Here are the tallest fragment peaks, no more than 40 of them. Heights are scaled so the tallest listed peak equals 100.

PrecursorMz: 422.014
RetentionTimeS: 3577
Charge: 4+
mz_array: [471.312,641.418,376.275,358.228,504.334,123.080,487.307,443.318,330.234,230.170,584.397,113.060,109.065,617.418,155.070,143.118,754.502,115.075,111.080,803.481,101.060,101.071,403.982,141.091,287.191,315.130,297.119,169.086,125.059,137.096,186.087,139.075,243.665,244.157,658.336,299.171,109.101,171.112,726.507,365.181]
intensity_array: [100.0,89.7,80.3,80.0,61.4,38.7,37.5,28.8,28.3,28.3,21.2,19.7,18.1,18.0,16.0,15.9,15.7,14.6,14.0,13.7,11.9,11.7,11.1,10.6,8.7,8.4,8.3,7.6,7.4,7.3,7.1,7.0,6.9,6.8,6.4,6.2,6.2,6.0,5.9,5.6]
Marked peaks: 376.275 y(1); 504.334 y(2); 617.418 y(3); 803.481 y(5); 287.191 b(1); 358.228 b(2); 471.312 b(3); 584.397 b(4); 641.418 b(5); 754.502 b(6); 487.307 y(2)-NH3; 244.157 y(2)-NH3^2; 330.234 a(2); 443.318 a(3); 726.507 a(6); 143.118 internal LG-CO; 171.112 internal LG; 186.087 internal QG; 297.119 internal QGE-H2O; 299.171 internal GIQ; 315.130 internal QGE; 101.071 imm(Q); 230.170 tag ion
Candidate peptides:
  (+229.16)-GAILGIQGEIQK(+229.16) (prob. 99%)
Calculated monoisotopic mass: 1684.0289 Da
Cleavages seen: 10 of 11
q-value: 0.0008
Taxon: Mus musculus
Stretches of unproven order: G8-E9

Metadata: The sample was prepared from Mus musculus. Sample conditions: strain: C57BL/6J; material: quadriceps muscle; extract: TiO2 phosphopeptide enrichment (acetyl-lysine flow-through); sex: male; mixed groups: young, aged, aged + Corylin, pooled reference. The sample was digested using trypsin. The mass spectrometer used for acquisition was Orbitrap Fusion Lumos.